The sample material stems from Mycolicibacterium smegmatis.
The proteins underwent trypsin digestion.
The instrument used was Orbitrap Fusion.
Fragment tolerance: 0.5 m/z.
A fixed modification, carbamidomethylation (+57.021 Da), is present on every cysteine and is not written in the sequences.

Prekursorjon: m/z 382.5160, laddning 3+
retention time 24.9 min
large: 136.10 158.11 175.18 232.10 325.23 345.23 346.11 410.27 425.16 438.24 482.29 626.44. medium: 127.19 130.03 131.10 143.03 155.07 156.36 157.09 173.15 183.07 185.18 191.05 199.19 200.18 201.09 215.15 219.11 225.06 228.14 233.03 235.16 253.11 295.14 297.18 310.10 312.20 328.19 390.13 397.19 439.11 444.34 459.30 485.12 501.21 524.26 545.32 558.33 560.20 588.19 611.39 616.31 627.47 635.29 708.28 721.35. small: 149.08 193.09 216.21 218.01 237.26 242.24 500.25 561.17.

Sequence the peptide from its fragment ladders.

The precursor ion (m/z 382.5160, charge 3+) has a neutral mass of 1144.526 Da.

y ladder as read from the C-terminus, with water plus a proton (19.018) as the base:
y1 175.18: +156.16 = R
y2 232.10: +56.92 = G
y3 346.11: +114.01 = N
y4 459.30: +113.19 = L/I
y5 558.33: +99.03 = V
y6 721.35: +163.02 = Y
Subtracting the last y ion from MH+: 424.18 = an unassigned stretch

Stepping through the b ions from the N-terminus, beginning from a proton (1.007):
b2 173.15: +172.14 = possibly A + T, or D + G (order not shown)
b4 425.16: +252.01 = possibly D + H (order not shown)
b5 588.19: +163.03 = Y

Partial sequence: {172.14}{252.01}YVLNGR. L is written for L/I.

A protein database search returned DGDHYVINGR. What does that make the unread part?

DG weighs 172.048, for the gap of 172.14.
DH weighs 252.086, for the gap of 252.01.
Its calculated mass is 1144.526 Da, and the precursor gives 1144.526.

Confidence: firm, 99%
Matched peaks: 136.10 is imm Y; 155.07 is b2-H2O; 157.09 is y1-H2O; 158.11 is y1-NH3; 173.15 is b2; 175.18 is y1; 215.15 is y2-NH3; 232.10 is y2; 325.23 is y8+++; 328.19 is y3-H2O; 346.11 is y3; 397.19 is a4; 425.16 is b4; 459.30 is y4; 558.33 is y5; 588.19 is b5; 721.35 is y6